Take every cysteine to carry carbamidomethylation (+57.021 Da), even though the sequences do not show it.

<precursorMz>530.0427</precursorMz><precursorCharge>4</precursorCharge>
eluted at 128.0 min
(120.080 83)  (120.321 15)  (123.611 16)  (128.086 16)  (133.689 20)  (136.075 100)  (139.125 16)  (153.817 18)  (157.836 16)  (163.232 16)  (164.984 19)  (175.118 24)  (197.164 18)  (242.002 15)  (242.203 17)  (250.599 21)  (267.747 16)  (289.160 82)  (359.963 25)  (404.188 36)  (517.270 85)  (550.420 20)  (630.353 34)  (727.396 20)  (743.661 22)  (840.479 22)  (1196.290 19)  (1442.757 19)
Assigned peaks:
y(1) 175.118
y(2) 289.160
y(3) 404.188
y(4) 517.270
y(5) 630.353
b(7) 727.396
b(8) 840.479
imm Y 136.075
First choice: KIEDLGALLEEYLILDNR, good
Modifications: none
Chemical formula: C95H157N23O31
Matched intensity: 48%
Bonds covered: 7 of 17
Protein: BMA-SPC-1 (Bma-spc-1, A0A0H5S2L4)
Location: 2215-2232
Protein's organism: Brugia malayi
Precursor neutral mass: 2116.142 Da
Residues whose order the peaks leave open: K1-A7, L9-L13

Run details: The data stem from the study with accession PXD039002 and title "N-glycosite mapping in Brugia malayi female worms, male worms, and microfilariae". This one is from Brugia malayi. Sample details: material: whole worms; time: adult female; treatment: PNGase F deglycosylation in 18O water; extract: total tryptic peptides (no enrichment). Enzymatic digestion was performed using trypsin. Spectra were recorded on Q Exactive using HCD fragmentation.